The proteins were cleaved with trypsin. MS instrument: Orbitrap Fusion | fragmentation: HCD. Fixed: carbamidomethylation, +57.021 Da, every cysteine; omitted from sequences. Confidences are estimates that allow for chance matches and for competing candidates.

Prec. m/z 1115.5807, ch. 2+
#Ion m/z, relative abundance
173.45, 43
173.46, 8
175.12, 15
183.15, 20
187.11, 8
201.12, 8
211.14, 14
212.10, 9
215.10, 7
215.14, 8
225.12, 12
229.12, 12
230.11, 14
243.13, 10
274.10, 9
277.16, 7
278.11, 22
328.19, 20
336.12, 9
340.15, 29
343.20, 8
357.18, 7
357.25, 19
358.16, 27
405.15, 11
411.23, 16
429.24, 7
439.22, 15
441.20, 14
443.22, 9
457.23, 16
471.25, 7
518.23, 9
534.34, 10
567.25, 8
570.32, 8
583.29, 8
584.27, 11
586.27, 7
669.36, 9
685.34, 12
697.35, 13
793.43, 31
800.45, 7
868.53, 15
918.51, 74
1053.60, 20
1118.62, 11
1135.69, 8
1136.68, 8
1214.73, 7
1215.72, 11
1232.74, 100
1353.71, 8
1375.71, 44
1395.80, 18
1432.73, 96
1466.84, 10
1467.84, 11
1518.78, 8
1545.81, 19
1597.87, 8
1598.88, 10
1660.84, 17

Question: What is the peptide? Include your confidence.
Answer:
- ELDVLDIGPCSIPTGEFLVR, 99%

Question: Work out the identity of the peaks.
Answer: 175.12 = y1+, 534.34 = y4+, 918.51 = y8+, 1118.62 = y10+, 1375.71 = y12+, 1432.73 = y13+, 1545.81 = y14+, 1660.84 = y15+, 243.13 = b2+, 358.16 = b3+, 457.23 = b4+, 570.32 = b5+, 685.34 = b6+, 225.12 = b2-H2O+, 340.15 = b3-H2O+, 439.22 = b4-H2O+, 215.14 = a2+, 429.24 = a4+, 328.19 = internal LDV, 443.22 = internal DVLD

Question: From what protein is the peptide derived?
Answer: DUF4241 domain-containing protein (HMPREF0397_0599, D5RBL4), residues 37 to 56.

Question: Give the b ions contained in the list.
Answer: b2, b3, b4, b5 and b6.